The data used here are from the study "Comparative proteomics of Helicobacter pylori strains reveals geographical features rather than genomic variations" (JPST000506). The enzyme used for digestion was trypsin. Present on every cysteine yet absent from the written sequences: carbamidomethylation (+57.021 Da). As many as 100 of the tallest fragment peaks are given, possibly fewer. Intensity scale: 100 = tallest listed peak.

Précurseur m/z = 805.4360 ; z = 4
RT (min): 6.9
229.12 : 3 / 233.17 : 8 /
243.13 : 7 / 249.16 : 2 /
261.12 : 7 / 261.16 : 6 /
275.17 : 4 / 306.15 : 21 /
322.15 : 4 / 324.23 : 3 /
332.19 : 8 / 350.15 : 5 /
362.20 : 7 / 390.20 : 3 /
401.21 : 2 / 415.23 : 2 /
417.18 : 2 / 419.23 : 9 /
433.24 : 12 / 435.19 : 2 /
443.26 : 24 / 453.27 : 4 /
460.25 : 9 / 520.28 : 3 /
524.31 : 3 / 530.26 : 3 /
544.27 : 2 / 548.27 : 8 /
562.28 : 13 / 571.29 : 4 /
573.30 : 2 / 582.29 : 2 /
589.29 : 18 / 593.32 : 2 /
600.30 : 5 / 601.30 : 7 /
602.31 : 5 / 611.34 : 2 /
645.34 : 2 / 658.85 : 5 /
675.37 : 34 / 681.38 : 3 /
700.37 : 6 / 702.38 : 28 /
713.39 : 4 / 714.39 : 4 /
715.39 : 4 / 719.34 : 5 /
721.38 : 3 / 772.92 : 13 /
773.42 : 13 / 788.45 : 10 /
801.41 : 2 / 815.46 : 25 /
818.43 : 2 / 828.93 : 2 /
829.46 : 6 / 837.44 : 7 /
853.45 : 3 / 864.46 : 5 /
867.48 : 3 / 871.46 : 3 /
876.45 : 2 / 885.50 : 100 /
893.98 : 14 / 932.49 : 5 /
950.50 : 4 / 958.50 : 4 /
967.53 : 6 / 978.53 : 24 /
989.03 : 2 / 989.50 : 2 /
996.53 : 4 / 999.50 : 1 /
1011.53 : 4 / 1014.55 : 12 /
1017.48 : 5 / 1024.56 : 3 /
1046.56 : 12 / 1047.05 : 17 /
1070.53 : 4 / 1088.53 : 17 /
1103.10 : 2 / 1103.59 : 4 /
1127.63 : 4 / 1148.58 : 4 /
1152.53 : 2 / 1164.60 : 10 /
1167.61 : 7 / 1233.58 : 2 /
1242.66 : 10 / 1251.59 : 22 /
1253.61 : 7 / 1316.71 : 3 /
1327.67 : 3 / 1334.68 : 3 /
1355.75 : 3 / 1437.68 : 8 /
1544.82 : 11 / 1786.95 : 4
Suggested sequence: SAFLEPISVHFHIGSQLLDLEPIIEASQK - 99%
Mods: none | Theoretical neutral mass: 3217.7023 Da | Precursor mass error: +3.9 ppm | Backbone bonds with an ion: 15 of 28 | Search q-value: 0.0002 | Measured neutral mass: 3217.715 Da
Assigned peaks:
- y8, 885.50
- y6, 675.37
- y8²⁺, 443.26
- b3, 306.15
- y5, 562.28
- b19²⁺, 1046.56
- y9, 1014.55
- y4, 433.24
- y7, 788.45
- y11, 1242.66
- b4, 419.23
- int. FL-CO, 233.17
- b5, 548.27
- b21²⁺, 1167.61
- int. LE, 243.13
- y3, 362.20
- int. FL, 261.16
- b17²⁺, 932.49
- int. LEPI, 453.27
- y2, 275.17
- y10, 1127.63
- y9-H2O, 996.53
- y19³⁺, 713.39
- int. FLE, 390.20
- a5, 520.28
- b5-H2O, 530.26
- int. PIIEA, 524.31
- y12, 1355.75
- int. LD, 229.12
- int. PII, 324.23
- int. PIIEAS, 611.34
- b18²⁺, 989.03
- b20²⁺, 1103.10
- y5-H2O, 544.27
- y4-H2O, 415.23